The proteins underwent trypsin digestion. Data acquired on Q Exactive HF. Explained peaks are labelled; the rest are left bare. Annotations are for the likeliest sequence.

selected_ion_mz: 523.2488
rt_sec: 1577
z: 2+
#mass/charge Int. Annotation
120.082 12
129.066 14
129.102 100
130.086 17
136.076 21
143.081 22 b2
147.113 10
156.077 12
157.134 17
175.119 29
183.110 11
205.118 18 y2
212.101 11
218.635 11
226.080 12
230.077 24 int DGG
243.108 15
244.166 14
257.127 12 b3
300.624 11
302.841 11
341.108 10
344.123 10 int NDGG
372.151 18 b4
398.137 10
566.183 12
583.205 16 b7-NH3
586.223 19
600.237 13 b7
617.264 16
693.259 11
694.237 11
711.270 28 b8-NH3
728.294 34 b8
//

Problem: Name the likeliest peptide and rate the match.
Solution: AANDGGNQIVS
Chance of being right: 99%